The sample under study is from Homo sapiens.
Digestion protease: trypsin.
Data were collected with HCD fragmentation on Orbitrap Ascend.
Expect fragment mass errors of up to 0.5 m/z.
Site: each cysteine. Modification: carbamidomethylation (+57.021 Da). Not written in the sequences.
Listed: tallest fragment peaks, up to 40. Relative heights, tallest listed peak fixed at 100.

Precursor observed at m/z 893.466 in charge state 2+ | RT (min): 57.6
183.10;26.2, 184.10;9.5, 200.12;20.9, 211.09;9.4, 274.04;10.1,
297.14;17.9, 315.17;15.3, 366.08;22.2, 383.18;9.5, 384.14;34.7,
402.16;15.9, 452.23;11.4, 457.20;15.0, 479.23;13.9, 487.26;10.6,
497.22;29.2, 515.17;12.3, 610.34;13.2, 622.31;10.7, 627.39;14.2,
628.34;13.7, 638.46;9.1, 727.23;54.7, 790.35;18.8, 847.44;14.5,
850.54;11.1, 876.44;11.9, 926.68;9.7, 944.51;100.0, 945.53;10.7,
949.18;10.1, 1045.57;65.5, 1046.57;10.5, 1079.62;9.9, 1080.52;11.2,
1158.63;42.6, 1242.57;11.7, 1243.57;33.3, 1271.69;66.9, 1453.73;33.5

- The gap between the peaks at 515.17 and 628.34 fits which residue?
  The residue mass of leucine or isoleucine (L/I) is 113.08, which matches the gap of 113.17.

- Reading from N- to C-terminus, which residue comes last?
  K, that is, lysine.

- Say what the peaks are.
  457.20  y4+
627.39  y6+ +GL
790.35  y7+ +Y
847.44  y8+ +G
944.51  y9+ +P
1045.57  y10+ +T
1158.63  y11+ +I
1271.69  y12+ +I
315.17  b3+ +EAN
402.16  b4+ +S
515.17  b5+ +I
628.34  b6+ +I
183.10  b2-H2O+
384.14  b4-H2O+
497.22  b5-H2O+
487.26  a5+
297.14  b3-H2O+ or y3+
610.34  b6-H2O+ or y6-NH3+
945.53  y9+ isotope
1046.57  y10+ isotope

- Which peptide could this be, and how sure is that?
  EANSIIITPGYGLCAAK[Label:13C(6)15N(2)] (near certain, 99%)

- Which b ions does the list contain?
  b3, b4, b5 and b6.

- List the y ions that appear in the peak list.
  y4, y6, y7, y8, y9, y10, y11 and y12.

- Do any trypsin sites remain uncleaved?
  No.